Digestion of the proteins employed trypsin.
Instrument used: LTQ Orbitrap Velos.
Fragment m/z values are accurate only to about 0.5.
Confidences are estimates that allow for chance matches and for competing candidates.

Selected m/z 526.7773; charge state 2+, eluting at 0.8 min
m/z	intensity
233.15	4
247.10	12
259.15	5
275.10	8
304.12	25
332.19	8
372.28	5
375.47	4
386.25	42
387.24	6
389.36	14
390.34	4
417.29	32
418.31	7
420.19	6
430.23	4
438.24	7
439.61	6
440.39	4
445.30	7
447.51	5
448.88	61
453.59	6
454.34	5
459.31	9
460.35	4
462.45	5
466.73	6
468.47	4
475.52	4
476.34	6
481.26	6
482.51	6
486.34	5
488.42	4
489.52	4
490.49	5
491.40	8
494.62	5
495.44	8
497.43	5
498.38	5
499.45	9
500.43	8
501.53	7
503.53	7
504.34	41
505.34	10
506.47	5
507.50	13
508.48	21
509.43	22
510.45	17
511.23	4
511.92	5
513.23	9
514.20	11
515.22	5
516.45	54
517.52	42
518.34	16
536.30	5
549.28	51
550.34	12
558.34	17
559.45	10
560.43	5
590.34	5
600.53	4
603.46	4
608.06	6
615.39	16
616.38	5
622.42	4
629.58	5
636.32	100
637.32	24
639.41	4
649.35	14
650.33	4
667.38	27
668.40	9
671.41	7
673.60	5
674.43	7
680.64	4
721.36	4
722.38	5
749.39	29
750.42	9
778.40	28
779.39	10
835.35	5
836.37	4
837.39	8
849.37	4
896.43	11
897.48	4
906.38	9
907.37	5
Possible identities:
1. GVFISYPNR (prob. 99%)
Modifications: none | Chemical formula: C49H73N13O13 | Precursor mass error: -4.8 ppm | Intensity explained: 45% | Bonds covered: 5 of 8 | Stretches of unproven order: G1-V2, P7-R9
Marked peaks: y4^2+ = 275.10 | b3 = 304.12 | y3 = 386.25 | y3 iso1 = 387.24 | b4 = 417.29 | b4 iso1 = 418.31 | y7^2+ = 448.88 | b5-H2O = 486.34 | b5 = 504.34 | b5 iso1 = 505.34 | y4 = 549.28 | y4 iso1 = 550.34 | y5 = 636.32 | y5 iso1 = 637.32 | b6-H2O = 649.35 | b6-H2O iso1 = 650.33 | b6 = 667.38 | b6 iso1 = 668.40 | y6 = 749.39 | y6 iso1 = 750.42 | y7 = 896.43 | y7 iso1 = 897.48